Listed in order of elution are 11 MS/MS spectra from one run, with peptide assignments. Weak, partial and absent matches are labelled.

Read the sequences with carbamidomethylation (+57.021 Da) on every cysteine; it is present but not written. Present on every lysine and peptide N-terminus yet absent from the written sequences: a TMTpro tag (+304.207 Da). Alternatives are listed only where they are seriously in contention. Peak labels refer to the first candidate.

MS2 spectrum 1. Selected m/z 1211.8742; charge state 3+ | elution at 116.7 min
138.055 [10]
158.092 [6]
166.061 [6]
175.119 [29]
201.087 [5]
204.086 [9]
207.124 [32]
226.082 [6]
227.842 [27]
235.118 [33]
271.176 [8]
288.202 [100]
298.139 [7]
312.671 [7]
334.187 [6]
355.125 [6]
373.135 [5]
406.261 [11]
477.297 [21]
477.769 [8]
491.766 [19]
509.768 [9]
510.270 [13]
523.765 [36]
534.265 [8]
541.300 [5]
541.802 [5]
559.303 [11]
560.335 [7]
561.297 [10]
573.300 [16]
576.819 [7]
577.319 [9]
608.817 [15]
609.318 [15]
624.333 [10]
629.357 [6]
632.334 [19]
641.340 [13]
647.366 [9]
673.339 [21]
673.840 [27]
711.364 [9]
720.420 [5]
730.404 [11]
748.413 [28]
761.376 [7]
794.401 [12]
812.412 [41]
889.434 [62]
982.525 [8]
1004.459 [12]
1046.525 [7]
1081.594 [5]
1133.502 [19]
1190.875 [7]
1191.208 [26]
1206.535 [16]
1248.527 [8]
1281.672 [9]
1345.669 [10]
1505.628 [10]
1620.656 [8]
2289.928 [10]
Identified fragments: 175.119 y1 +R | 288.202 y2 +L | 561.297 y5 +SAD | 632.334 y6 +A | 761.376 y7 +E | 889.434 y9 +GA | 1004.459 y10 +N[+0.9840] | 1133.502 y11 +E | 1248.527 y12 +D | 1505.628 y14 +EQ | 1620.656 y15 +D | 406.261 b1 +T | 477.297 b2 +A | 624.333 b3 +M[+15.9949] | 711.364 b4 +S | 812.412 b5 +T | 1046.525 b7 +PH | 523.765 b7(2+) | 573.300 b8(2+) +V | 608.817 b9(2+) +A | 1345.669 b10 +E | 673.339 b10(2+) | 158.092 y1-NH3 | 271.176 y2-NH3 | 560.335 b3-CH4SO | 647.366 b4-CH4SO | 748.413 b5-CH4SO | 794.401 b5-H2O | 982.525 b7-CH4SO | 1081.594 b8-CH4SO | 1281.672 b10-CH4SO | 201.087 int AE | 207.124 int PH-CO | 235.118 int PH | 298.139 int AEP | 334.187 int PHV | 355.125 int ENE-H2O | 373.135 int ENE | 534.265 int PHVAE | 609.318 b9(2+) iso1 | 673.840 b10(2+) iso1
Ranking:
* TAM[+15.9949]STPHVAEPAENEQDEQDEN[+0.9840]GAEASADLR, probability 0.99
Mods: oxidation on M3 and deamidation on N22; Molecular formula: C140[13C]7H230N40[15N]2O63S

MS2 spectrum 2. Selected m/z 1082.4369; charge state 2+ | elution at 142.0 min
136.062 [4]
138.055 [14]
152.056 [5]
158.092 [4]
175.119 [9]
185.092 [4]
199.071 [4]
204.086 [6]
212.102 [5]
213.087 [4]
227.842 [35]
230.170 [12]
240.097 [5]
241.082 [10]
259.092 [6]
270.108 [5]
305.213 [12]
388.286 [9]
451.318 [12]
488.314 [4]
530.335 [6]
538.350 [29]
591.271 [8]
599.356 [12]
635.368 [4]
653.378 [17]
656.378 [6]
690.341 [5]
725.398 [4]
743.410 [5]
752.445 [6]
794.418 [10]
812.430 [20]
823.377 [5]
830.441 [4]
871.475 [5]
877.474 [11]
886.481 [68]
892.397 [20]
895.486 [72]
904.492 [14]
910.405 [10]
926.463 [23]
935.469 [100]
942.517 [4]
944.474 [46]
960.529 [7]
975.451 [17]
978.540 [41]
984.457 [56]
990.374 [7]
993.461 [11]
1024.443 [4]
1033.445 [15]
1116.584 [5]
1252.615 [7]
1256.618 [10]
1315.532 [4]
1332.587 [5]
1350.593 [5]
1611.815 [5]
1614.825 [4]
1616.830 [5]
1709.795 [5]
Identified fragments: 451.318 y1 +K | 538.350 y2 +S | 653.378 y3 +D | 752.445 y4 +V | 978.540 y6 +PE | 635.368 y3-H2O | 960.529 y6-H2O | 530.335 b2-H3PO4 | 1033.445 parent-H3PO4(2+) | 305.213 tag ion
Ranking:
* S[+79.9663]RS[+79.9663]GS[+79.9663]S[+79.9663]PEVDSK, probability 0.95
Mods: phosphorylation on S1, phosphorylation on S3, phosphorylation on S5 and phosphorylation on S6; Molecular formula: C64[13C]14H136N18[15N]4O40P4

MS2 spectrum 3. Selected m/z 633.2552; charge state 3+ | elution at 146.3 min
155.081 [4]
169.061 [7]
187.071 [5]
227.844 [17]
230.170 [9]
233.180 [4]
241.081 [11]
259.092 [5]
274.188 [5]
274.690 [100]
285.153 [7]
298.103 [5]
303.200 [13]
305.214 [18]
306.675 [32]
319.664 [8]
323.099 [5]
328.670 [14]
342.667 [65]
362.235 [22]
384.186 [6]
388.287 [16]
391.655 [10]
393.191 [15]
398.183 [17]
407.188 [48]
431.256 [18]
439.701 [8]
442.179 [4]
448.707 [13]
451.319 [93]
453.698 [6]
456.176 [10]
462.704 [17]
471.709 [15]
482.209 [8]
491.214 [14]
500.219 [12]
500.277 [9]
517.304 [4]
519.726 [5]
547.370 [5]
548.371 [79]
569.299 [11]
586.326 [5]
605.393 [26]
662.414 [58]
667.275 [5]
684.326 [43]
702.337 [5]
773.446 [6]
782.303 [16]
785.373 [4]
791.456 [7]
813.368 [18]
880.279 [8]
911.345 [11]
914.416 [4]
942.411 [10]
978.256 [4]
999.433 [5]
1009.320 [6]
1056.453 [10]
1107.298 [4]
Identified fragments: 451.319 y1 +K | 548.371 y2 +P | 274.690 y2(2+) | 605.393 y3 +G | 303.200 y3(2+) | 662.414 y4 +G | 791.456 y5 +E | 362.235 b1 +G | 978.256 b5 | 1107.298 b6 +E | 773.446 y5-H2O | 431.256 b2-H3PO4 | 880.279 b5-H3PO4 | 1009.320 b6-H3PO4 | 155.081 int GP | 169.061 int EG-H2O | 187.071 int EG | 241.081 int EE-H2O | 259.092 int EE | 305.214 tag ion
Ranking:
* GS[+79.9663]S[+79.9663]S[+79.9663]DEEGGPK, probability 0.99
Mods: phosphorylation on S2, phosphorylation on S3 and phosphorylation on S4; Molecular formula: C56[13C]14H117N14[15N]4O36P3

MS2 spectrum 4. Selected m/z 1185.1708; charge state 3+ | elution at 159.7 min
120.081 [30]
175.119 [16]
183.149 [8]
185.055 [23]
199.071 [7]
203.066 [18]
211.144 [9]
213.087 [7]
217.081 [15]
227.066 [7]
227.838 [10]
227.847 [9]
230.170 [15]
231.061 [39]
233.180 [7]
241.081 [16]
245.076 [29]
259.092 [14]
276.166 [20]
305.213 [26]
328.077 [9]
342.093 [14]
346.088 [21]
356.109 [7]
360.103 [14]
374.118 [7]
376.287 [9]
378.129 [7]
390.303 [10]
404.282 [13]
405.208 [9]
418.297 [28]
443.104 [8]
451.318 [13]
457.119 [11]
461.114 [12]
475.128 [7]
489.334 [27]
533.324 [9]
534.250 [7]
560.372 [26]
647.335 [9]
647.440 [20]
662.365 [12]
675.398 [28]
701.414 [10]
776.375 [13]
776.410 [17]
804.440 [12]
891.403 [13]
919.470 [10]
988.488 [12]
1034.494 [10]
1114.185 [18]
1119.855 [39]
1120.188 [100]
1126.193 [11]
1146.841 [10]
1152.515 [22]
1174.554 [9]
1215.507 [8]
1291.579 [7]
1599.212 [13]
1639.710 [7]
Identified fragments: 175.119 y1 +R | 276.166 y2 +T | 405.208 y3 +E | 534.250 y4 +E | 647.335 y5 +I | 776.375 y6 +E | 891.403 y7 +D | 404.282 b1 +V | 533.324 b2 +E | 662.365 b3 +E | 776.410 b4 +N | 988.488 b6 +PD | 1174.554 b8 +AD | 376.287 a1 | 120.081 Imm-F | 305.213 tag ion
Ranking:
* VEENPDADS[+79.9663]DFDAKSS[+79.9663]ADDEIEETR selected as M+1, probability 0.35
* VEENPDADSDFDAKS[+79.9663]S[+79.9663]ADDEIEETR selected as M+1, probability 0.30
* VEENPDADS[+79.9663]DFDAKS[+79.9663]SADDEIEETR selected as M+1, probability 0.30

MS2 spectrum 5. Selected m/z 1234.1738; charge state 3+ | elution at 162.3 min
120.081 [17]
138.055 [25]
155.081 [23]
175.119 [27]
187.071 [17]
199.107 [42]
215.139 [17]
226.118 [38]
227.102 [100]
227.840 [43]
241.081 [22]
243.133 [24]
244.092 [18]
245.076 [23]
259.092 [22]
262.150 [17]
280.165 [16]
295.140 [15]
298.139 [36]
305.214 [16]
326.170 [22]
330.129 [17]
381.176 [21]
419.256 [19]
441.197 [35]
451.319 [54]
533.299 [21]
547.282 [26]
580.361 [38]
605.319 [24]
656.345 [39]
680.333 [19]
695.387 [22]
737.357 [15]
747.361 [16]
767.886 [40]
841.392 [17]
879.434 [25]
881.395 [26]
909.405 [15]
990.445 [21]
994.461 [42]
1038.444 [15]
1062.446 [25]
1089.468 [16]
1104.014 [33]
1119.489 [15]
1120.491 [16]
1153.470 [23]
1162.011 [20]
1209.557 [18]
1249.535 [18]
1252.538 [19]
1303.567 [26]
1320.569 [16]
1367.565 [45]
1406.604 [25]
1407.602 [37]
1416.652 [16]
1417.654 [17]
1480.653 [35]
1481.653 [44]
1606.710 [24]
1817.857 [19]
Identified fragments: 451.319 y1 +K | 580.361 y2 +E | 695.387 y3 +D | 419.256 b1 +N | 533.299 b2 +N | 680.333 b3 +M[+15.9949] | 737.357 b4 +G | 909.405 b6 +GD | 1038.444 b7 +E | 1153.470 b8 +D | 1252.538 b9 +V | 1367.565 b10 +D | 1480.653 b11 +L | 879.434 y5-H3PO4 | 994.461 y6-H3PO4 | 1209.557 y8-H3PO4 | 1089.468 b8-CH4SO | 1303.567 b10-CH4SO | 1416.652 b11-CH4SO | 244.092 int DGA | 326.170 int DLP | 330.129 int DVD | 441.197 int PEVD | 305.214 tag ion | 1417.654 b11-CH4SO iso1 | 1481.653 b11 iso1
Ranking:
* NNM[+15.9949]GGDEDVDLPEVDGADDDSQDS[+79.9663]DDEK, probability 0.99
Mods: oxidation on M3 and phosphorylation on S24; Molecular formula: C131[13C]14H225N34[15N]4O70PS; Peptide ends: one end was not made by the enzyme

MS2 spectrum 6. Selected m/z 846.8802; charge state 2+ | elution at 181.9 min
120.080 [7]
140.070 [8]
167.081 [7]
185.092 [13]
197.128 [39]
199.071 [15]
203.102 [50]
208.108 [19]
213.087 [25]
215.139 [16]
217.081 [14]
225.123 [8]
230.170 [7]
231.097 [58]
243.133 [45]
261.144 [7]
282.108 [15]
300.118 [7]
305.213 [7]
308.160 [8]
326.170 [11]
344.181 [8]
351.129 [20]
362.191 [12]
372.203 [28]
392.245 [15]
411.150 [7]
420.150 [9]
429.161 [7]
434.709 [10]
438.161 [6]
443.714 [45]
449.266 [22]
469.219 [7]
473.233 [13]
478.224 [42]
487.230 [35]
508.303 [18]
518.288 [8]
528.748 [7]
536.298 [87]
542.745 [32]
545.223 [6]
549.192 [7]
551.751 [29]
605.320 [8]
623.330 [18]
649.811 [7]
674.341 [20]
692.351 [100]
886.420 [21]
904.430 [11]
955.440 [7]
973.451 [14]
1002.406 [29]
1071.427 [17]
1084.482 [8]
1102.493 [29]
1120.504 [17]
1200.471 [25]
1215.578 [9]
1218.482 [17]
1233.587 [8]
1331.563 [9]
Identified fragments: 261.144 y2 +EL | 362.191 y3 +T | 392.245 b1 +S | 449.266 b2 +G | 536.298 b3 +S | 623.330 b4 +S | 1002.406 b7 +S[+79.9663]PD | 1218.482 b9 +SE | 1331.563 b10 +I | 243.133 y2-H2O | 344.181 y3-H2O | 518.288 b3-H2O | 605.320 b4-H2O | 692.351 b5-H3PO4 | 904.430 b7-H3PO4 | 1071.427 b8-H2O | 1120.504 b9-H3PO4 | 1200.471 b9-H2O | 1233.587 b10-H3PO4 | 508.303 a3 | 282.108 int PDS-H2O | 300.118 int PDS | 429.161 int PDSE | 305.213 tag ion
Ranking:
* SGSSS[+79.9663]PDSEITEL, probability 0.99
Mods: phosphorylation on S5; Molecular formula: C60[13C]7H111N14[15N]2O32P; Peptide ends: one end was not made by the enzyme

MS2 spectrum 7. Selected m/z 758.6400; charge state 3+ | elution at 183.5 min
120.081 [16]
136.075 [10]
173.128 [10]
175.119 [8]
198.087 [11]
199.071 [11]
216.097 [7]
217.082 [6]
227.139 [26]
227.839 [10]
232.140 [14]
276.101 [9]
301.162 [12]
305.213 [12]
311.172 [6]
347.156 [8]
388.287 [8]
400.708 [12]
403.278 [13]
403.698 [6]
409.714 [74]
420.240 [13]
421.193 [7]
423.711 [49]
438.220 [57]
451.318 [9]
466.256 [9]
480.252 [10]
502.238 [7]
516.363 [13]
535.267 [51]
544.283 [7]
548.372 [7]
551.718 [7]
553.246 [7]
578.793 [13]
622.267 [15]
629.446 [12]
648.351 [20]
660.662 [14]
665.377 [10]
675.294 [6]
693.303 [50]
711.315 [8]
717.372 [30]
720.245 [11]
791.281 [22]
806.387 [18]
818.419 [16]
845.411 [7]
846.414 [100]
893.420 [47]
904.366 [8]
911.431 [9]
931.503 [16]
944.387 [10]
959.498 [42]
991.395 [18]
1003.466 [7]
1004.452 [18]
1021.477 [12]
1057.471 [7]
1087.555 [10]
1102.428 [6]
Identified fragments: 175.119 y1 +R | 232.140 y2 +G | 420.240 b1 +D | 535.267 b2 +D | 648.351 b3 +I | 944.387 b5 +S[+79.9663]E | 1057.471 b6 +I | 301.162 y3-H3PO4 | 438.220 y4-H3PO4 | 553.246 y5-H3PO4 | 720.245 y6-H3PO4 | 791.281 y7-H3PO4 | 904.366 y8-H3PO4 | 991.395 y9-H3PO4 | 717.372 b4-H3PO4 | 846.414 b5-H3PO4 | 959.498 b6-H3PO4 | 1087.555 b7-H3PO4 | 305.213 tag ion
Ranking:
* DDIS[+79.9663]EIQSLAS[+79.9663]DHS[+79.9663]GR, probability 0.98
Mods: phosphorylation on S4, phosphorylation on S11 and phosphorylation on S14; Molecular formula: C77[13C]7H140N23[15N]2O42P3

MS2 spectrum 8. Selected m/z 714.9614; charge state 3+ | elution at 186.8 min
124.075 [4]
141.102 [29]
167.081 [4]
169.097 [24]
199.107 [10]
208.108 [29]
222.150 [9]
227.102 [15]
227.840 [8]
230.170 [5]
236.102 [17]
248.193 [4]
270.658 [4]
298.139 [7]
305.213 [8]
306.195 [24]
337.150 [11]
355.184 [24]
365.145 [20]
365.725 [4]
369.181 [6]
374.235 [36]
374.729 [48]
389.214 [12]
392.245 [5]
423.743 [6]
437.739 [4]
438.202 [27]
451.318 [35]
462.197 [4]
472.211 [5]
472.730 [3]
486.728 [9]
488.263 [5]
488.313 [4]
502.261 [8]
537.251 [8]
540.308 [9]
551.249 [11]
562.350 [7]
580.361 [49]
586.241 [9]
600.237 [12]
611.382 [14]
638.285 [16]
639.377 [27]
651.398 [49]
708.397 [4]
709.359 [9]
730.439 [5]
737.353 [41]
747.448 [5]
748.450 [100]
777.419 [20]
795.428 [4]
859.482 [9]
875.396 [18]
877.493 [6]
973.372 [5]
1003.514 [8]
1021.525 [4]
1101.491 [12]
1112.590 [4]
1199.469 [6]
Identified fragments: 451.318 y1 +K | 580.361 y2 +E | 651.398 y3 +A | 748.450 y4 +P | 374.729 y4(2+) | 877.493 y5 +E | 472.211 b1 +S[+79.9663] | 562.350 y2-H2O | 730.439 y4-H2O | 365.725 y4-H2O(2+) | 859.482 y5-H2O | 551.249 b2-H2O | 638.285 b3-H3PO4 | 737.353 b4-H3PO4 | 141.102 int PA-CO | 169.097 int PA | 199.107 int PE-CO | 227.102 int PE | 298.139 int EPA | 305.213 tag ion
Ranking:
* S[+79.9663]PS[+79.9663]VS[+79.9663]S[+79.9663]PEPAEK, probability 0.98
Mods: phosphorylation on S1, phosphorylation on S3, phosphorylation on S5 and phosphorylation on S6; Molecular formula: C67[13C]14H137N15[15N]4O39P4

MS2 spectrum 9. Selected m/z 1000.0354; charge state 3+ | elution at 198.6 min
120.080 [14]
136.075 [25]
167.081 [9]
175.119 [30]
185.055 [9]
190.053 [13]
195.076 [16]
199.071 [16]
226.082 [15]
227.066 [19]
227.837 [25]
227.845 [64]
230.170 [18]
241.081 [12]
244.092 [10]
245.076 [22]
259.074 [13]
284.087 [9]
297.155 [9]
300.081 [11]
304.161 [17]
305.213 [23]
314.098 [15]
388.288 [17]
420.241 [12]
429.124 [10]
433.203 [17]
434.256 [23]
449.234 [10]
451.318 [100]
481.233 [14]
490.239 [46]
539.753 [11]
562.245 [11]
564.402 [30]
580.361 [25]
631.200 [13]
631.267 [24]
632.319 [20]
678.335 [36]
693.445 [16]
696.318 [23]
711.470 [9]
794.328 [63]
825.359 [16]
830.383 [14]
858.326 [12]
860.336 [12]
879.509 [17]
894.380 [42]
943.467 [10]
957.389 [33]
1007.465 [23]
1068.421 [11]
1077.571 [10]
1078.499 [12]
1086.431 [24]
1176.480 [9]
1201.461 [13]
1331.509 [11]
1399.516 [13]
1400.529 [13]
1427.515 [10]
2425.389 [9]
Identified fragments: 175.119 y1 +R | 304.161 y2 +E | 433.203 y3 +E | 562.245 y4 +E | 434.256 b1 +E | 696.318 b3 +M[+15.9949]D | 825.359 b4 +E | 1176.480 b7 +S[+79.9663]LA | 631.267 y5-H3PO4 | 794.328 y6-H3PO4 | 957.389 y7-H3PO4 | 1086.431 y8-H3PO4 | 1201.461 y9-H3PO4 | 632.319 b3-CH4SO | 894.380 b5-H3PO4 | 1007.465 b6-H3PO4 | 1078.499 b7-H3PO4 | 136.075 Imm-Y | 305.213 tag ion
Ranking:
* EM[+15.9949]DES[+79.9663]LANLS[+79.9663]EDEYYS[+79.9663]EEER, probability 0.99
Mods: oxidation on M2, phosphorylation on S5, phosphorylation on S10 and phosphorylation on S16; Molecular formula: C108[13C]7H176N25[15N]2O58P3S

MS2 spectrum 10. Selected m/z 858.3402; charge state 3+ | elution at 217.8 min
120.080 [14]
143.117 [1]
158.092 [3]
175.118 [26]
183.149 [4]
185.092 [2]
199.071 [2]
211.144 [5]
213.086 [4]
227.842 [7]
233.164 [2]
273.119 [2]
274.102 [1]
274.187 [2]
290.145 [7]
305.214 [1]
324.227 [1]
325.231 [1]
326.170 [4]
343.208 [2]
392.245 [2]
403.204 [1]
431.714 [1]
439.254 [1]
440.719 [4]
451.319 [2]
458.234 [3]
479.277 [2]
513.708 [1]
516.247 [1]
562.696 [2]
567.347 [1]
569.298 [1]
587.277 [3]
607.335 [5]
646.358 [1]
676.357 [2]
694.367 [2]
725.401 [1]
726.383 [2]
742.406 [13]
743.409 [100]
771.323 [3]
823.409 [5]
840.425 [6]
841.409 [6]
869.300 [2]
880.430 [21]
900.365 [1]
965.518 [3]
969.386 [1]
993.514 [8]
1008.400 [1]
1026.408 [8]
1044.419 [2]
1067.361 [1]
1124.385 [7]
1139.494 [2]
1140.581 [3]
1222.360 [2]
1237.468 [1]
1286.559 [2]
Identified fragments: 175.118 y1 +R | 274.187 y2 +V | 392.245 b1 +S | 479.277 b2 +S | 607.335 b3 +Q | 694.367 b4 +S | 823.409 b5 +E | 880.430 b6 +G | 993.514 b7 +I | 1140.581 b8 +F | 158.092 y1-NH3 | 343.208 y3-H3PO4 | 458.234 y4-H3PO4 | 587.277 y5-H3PO4 | 869.300 y7-H3PO4 | 1222.360 y10-H3PO4 | 676.357 b4-H2O | 965.518 a7 | 274.102 int SEG | 120.080 Imm-F | 305.214 tag ion
Ranking:
* SSQSEGIFLGS[+79.9663]ES[+79.9663]DEDS[+79.9663]VR, probability 0.95
Mods: phosphorylation on S11, phosphorylation on S13 and phosphorylation on S17; Molecular formula: C90[13C]7H157N24[15N]2O49P3

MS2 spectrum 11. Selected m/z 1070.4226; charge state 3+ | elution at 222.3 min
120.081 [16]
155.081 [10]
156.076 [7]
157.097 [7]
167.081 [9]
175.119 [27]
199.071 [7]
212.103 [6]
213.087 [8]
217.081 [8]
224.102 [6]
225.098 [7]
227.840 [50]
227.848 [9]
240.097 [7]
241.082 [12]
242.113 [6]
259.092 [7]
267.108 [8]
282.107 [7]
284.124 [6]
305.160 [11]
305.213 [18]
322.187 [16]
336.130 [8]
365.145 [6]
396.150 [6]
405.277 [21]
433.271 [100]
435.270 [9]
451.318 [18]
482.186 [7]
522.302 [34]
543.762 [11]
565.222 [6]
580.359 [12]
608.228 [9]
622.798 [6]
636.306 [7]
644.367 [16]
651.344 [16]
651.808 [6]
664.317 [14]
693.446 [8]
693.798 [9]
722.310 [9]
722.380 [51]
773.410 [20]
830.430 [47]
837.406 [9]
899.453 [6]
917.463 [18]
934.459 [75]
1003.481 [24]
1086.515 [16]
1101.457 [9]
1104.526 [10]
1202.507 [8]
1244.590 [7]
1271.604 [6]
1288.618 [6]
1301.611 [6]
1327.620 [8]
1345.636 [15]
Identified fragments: 175.119 y1 +R | 322.187 y2 +F | 435.270 y3 +L | 522.302 y4 +S | 651.344 y5 +E | 722.380 y6 +A | 837.406 y7 +D | 934.459 y8 +P | 1101.457 y9 +S[+79.9663] | 1202.507 y10 +T | 693.798 y12(2+) +PS | 722.310 y13(2+) +G | 433.271 b1 +Q | 644.367 b3 +PN | 773.410 b4 +E | 830.430 b5 +G | 917.463 b6 +S | 305.160 y2-NH3 | 1003.481 y9-H3PO4 | 1104.526 y10-H3PO4 | 1288.618 y12-H3PO4 | 1345.636 y13-H3PO4 | 899.453 b6-H2O | 405.277 a1 | 155.081 int GP | 199.071 int ES-H2O | 212.103 int PN | 213.087 int PD | 217.081 int ES | 224.102 int GPS-H2O | 241.082 int EE-H2O | 242.113 int GPS | 259.092 int EE | 284.124 int EGP | 120.081 Imm-F | 305.213 tag ion
Ranking:
* QPNEGSS[+79.9663]S[+79.9663]QEEEGPSTS[+79.9663]PDAESLFR, probability 0.85
* QPNEGS[+79.9663]S[+79.9663]SQEEEGPSTS[+79.9663]PDAESLFR, probability 0.05
Mods: phosphorylation on S7, phosphorylation on S8 and phosphorylation on S17; Molecular formula: C116[13C]7H193N32[15N]2O60P3

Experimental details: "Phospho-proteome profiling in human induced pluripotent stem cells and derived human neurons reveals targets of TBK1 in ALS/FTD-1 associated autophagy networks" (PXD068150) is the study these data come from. The sample was obtained from Homo sapiens. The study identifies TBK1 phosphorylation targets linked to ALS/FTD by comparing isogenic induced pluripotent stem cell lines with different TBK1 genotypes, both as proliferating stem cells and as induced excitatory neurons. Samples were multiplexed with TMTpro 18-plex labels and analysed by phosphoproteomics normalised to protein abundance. Recorded for this sample: method: TMTpro 18-plex, Orbitrap HCD MS2. The proteins had been digested by trypsin. The method of fragmentation was HCD.